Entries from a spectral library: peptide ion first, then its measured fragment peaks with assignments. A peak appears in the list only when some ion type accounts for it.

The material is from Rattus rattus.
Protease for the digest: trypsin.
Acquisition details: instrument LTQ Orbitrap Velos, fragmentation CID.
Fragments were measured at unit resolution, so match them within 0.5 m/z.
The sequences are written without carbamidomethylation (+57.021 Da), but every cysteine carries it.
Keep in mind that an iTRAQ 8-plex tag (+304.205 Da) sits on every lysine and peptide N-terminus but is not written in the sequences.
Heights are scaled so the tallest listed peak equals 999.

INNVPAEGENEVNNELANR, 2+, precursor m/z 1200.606
390.38|30 = a1
418.33|88 = b1
473.35|22 = y4
532.33|74 = b2
629.40|24 = b3-NH3
646.43|313 = b3
647.43|75 = b3 M+1
716.53|33 = y6
717.56|130 = a4
727.55|23 = b4-H2O
728.51|44 = b4-NH3
745.55|403 = b4
746.52|122 = b4 M+1
830.54|67 = y7
913.61|22 = b6
929.58|66 = y8
930.52|33 = y8 M+1
1025.71|22 = b7-NH3
1042.65|85 = b7
1043.63|39 = b7 M+1
1058.62|35 = y9
1172.54|102 = y10
1173.60|38 = y10 M+1
1228.74|35 = b9
1341.69|30 = y12-NH3
1358.65|232 = y12
1359.67|124 = y12 M+1
1469.84|25 = y13-H2O
1471.72|47 = b11
1472.80|29 = b11 M+1
1487.70|45 = y13
1488.70|35 = y13 M+1
1558.68|34 = y14
1559.71|32 = y14 M+1
1570.87|44 = b12
1571.83|25 = b12 M+1
1637.82|61 = y15-H2O
1638.71|159 = y15-NH3
1639.72|109 = y15-NH3 M+1
1655.75|999 = y15
1656.75|879 = y15 M+1
1737.90|22 = y16-NH3
1754.88|67 = y16
1755.86|64 = y16 M+1
1869.02|40 = y17
1869.91|35 = y17 M+1
How sure: 99%

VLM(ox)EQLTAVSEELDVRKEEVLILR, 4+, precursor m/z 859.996
376.39|61 = a1
404.36|415 = b1
405.30|87 = b1 M+1
517.45|334 = b2
518.39|126 = b2 M+1
568.55|51 = b7++
613.51|104 = y5
664.49|186 = b3
742.58|68 = y6
768.54|75 = y17+++
780.27|388 = y10++
793.42|110 = b4
893.99|73 = y12++
921.62|271 = b5
922.60|117 = b5 M+1
958.92|124 = y13++
1023.08|132 = y14++
1034.69|78 = b6
1066.91|999 = y15++
1116.45|444 = y16++
1142.81|53 = y17-H2O++
1151.96|414 = y17++
1202.46|573 = y18++
1206.74|57 = b8
1258.99|148 = y19++
1879.06|60 = b14
How sure: 99%